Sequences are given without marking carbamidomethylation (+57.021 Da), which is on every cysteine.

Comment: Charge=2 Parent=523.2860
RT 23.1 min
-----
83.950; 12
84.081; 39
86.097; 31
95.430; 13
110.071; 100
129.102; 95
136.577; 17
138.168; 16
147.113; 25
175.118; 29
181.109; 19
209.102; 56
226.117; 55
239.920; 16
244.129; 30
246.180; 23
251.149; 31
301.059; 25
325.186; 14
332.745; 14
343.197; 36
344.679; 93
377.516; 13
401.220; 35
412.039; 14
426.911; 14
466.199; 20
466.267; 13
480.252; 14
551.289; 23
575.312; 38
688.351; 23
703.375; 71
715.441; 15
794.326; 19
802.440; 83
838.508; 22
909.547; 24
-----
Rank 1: DKVQTDIAR (near certain, 99%)
Elemental formula: C43H76N14O16; Calculated monoisotopic mass: 1044.5564 Da; Intensity explained: 35%; Cleavages seen: 4 of 8; Protein match: Dipeptide epimerase (BATR1942_04175, A0ABN3Z702); Location: 166-174; Residues the ladder does not order: D1-K2, T5-A8
Fragment ions:
84.081,K-NH3 immonium
86.097,L/I immonium
175.118,y1
226.117,b2-H2O
244.129,b2
325.186,b3-H2O
343.197,b3
575.312,y5
703.375,y6
802.440,y7
Probably co-isolated: HAGLTAHIVK (2+), giving y1 147.113, b2 209.102, y2 246.180, b5 480.252, b6 551.289, b7 688.351, y8 838.508, y9 909.547

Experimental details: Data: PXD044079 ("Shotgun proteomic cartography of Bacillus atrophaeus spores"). Taxonomy: Bacillus atrophaeus ATCC 9372. Sample conditions: strain: ATCC 9372; material: spores; extract: SDS-PAGE single band, trypsin digest. Proteolysis was carried out with trypsin. Measurements were performed with Q Exactive HF as the instrument.